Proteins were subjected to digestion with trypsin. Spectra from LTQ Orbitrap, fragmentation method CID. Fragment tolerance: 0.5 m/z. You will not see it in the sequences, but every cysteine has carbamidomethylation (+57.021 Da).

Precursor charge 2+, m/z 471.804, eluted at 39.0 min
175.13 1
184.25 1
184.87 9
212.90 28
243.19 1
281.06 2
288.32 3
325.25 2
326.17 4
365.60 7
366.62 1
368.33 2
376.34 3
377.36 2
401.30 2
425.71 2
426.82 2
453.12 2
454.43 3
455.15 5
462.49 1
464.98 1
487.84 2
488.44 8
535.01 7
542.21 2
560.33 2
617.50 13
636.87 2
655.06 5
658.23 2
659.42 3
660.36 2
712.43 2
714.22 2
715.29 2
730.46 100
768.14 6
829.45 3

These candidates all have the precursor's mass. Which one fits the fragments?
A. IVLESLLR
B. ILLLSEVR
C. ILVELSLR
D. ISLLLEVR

Final answer: A, IVLESLLR. Counting the matched b and y ions gives 14 for A, 4 for B, 9 for C and 4 for D.

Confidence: 0.99
What each peak is:
* 184.87 = a2
* 212.90 = b2
* 288.32 = y2
* 326.17 = b3
* 365.60 = y6++
* 401.30 = y3
* 455.15 = b4
* 488.44 = y4
* 617.50 = y5
* 730.46 = y6
* 829.45 = y7